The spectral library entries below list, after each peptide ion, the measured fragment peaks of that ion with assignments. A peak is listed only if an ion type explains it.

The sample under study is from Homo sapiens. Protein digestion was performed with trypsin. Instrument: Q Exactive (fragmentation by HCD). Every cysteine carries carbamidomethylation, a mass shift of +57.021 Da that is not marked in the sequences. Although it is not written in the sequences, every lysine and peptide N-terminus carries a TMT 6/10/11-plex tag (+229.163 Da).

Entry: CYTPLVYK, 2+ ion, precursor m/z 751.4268
136.075:29 "imm. Y";211.143:13 "internal PL";230.168:100 "intact tag";310.211:11 "internal PLV"
362.204:30 "a1";376.274:50 "y1";390.199:56 "b1";525.268:25 "a2"
539.337:56 "y2";553.262:48 "b2";626.315:22 "a3";636.298:7 "b3-H2O"
638.405:32 "y3";654.309:63 "b3";836.449:10 "a5";848.540:70 "y5"
864.445:33 "b5";949.589:10 "y6";963.513:23 "b6";1112.650:9 "y7"
1126.577:7 "b7"
How sure: secure

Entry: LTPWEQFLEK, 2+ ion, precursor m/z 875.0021
120.080:8 "imm. F";159.091:8 "imm. W";230.169:100 "intact tag";256.143:8 "internal PW-CO"
284.138:13 "internal PW";315.258:30 "a1";343.253:60 "b1";376.274:40 "y1"
413.180:11 "internal PWE";416.305:15 "a2";426.289:5 "b2-H2O";444.300:53 "b2"
505.316:23 "y2";541.238:7 "internal PWEQ";618.400:19 "y3";688.306:4 "internal PWEQF"
699.436:6 "a4";727.431:6 "b4";765.467:17 "y4";828.479:3 "a5"
856.473:11 "b5";893.526:12 "y5";984.531:9 "b6";1022.568:10 "y6"
1131.599:5 "b7";1208.647:4 "y7";1244.683:4 "b8";1305.699:22 "y8"
1406.746:5 "y9"
How sure: secure

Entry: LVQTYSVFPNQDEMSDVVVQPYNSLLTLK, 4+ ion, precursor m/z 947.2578
101.071:18 "imm. Q";120.081:94 "imm. F";136.075:47 "imm. Y";212.102:25 "internal PN"
228.134:16 "internal VQ";230.169:56 "intact tag";233.128:22 "internal PY-CO";261.123:17 "internal PY"
340.161:23 "internal PNQ";343.254:24 "b1";375.165:22 "internal PYN";376.275:100 "y1"
442.322:26 "b2";455.187:30 "internal PNQD";462.198:15 "internal PYNS";489.359:51 "y2"
570.381:38 "b3";584.230:21 "internal PNQDE";590.407:89 "y3";671.428:38 "b4"
703.491:73 "y4";816.572:15 "y5";834.492:32 "b5";903.510:55 "b6-H2O"
903.604:17 "y6";921.523:65 "b6";992.596:13 "a7";1002.580:38 "b7-H2O"
1017.650:14 "y7";1020.592:61 "b7";1167.660:69 "b8";1277.767:49 "y9"
How sure: secure